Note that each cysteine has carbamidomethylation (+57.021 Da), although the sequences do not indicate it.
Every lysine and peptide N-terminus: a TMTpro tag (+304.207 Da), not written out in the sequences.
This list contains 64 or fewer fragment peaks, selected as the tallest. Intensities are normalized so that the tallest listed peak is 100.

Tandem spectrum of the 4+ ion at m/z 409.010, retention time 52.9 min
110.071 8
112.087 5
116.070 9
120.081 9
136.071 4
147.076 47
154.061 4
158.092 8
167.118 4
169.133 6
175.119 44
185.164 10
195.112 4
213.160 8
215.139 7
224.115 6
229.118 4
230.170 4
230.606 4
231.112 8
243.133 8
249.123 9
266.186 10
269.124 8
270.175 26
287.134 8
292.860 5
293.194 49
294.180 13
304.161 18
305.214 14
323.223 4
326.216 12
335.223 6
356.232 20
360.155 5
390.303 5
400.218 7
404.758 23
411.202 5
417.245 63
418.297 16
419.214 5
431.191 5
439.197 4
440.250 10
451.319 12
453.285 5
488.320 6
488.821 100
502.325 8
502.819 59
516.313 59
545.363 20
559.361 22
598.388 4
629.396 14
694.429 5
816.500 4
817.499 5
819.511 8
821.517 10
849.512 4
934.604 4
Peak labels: 417.245 [y3], 516.313 [y4], 502.819 [b6++], 175.119 [y1], 270.175 [b4+++], 404.758 [b4++], 559.361 [b7++], 356.232 [b3++], 304.161 [y2], 418.297 [b1], 305.214 [whole tag], 629.396 [y5], 294.180 [internal PPV], 185.164 [internal VI-CO], 110.071 [immonium H], 287.134 [y2-NH3], 243.133 [internal LQ(+0.98)], 213.160 [internal VI], 158.092 [y1-NH3], 215.139 [internal LQ(+0.98)-CO], 400.218 [y3-NH3], 112.087 [immonium R-NH3], 453.285 [b5++], 694.429 [b3-NH3], 390.303 [a1], 195.112 [internal PP], 167.118 [internal PP-CO]
Peptide: LHRPPVIVLQ(+0.98)R (prob. 0.99)
Mods: deamidation on Q10
Formula: C69[13C]7H130N20[15N]2O17
Calculated monoisotopic mass: 1632.0160 Da
Intensity explained: 53%
Protein match: Serine protease HTRA1 (HTRA1, Q92743)
Position in protein: 142-152
Precursor neutral mass: 1632.011 Da
Stretches of unproven order: H2-R3

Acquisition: The sample derives from Homo sapiens. Proteolytic enzyme: trypsin. Spectra from Orbitrap Exploris 480, fragmentation method HCD.